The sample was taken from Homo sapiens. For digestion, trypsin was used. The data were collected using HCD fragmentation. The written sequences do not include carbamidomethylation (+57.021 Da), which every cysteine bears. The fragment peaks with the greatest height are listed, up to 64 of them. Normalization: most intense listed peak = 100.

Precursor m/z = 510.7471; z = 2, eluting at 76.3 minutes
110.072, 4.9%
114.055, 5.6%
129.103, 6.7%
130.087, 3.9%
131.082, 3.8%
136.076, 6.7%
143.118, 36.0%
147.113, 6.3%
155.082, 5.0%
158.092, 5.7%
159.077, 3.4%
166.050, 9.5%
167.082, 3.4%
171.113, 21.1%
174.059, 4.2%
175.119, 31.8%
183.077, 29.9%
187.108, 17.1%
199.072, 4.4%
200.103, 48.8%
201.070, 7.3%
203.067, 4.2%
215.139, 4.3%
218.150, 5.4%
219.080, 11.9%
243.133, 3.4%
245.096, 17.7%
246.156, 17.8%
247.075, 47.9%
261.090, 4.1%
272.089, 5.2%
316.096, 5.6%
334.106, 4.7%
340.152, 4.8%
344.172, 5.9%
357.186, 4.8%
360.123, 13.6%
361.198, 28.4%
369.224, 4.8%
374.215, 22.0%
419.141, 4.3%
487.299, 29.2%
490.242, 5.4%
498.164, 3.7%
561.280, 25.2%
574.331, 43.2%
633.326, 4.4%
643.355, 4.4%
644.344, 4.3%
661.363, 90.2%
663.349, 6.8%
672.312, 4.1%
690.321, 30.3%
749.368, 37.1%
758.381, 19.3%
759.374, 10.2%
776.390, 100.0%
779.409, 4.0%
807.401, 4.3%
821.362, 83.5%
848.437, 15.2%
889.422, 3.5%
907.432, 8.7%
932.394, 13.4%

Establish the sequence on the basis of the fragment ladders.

Precursor m/z 510.7471, charge 2+, neutral mass 1019.480 Da.

y series, reading in from the C-terminus, initial value water plus a proton (19.018):
y1 175.119: +156.101 = R
y2 246.156: +71.037 = A
y3 374.215: +128.059 = Q
y4 487.299: +113.084 = L/I
y5 574.331: +87.032 = S
y6 661.363: +87.032 = S
y7 776.390: +115.027 = D
y8 907.432: +131.042 = M
Intact peptide (MH+) less the final y ion: 113.05 = A with the terminal +42.01

In the b series, reading runs from the N-terminus and begins at a proton (1.007):
b1 114.055: +113.048 = A with the terminal +42.01
b2 245.096: +131.041 = M
b3 360.123: +115.027 = D

Peptide matched to the spectrum: [Acetyl]-AMDSSLQAR, computed mass 1019.471 Da. Telling L from I takes more than these masses.

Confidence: 0.90
What each peak is: y1 175.119, y2 246.156, y3 374.215, y4 487.299, y5 574.331, y6 661.363, y7 776.390, y8 907.432, b1 114.055, b2 245.096, b3 360.123, y1-NH3 158.092, y3-NH3 357.186, y6-H2O 643.355, y7-H2O 758.381, y8-H2O 889.422, DS internal 203.067, MD-CO internal 219.080, MD internal 247.075, MDS-H2O internal 316.096, MDS internal 334.106
Apparently also in the isolation window: AQMEAEWR (2+), giving b2 200.103, y2 361.198, y3 490.242, y4 561.280, y5 690.321, y6 821.362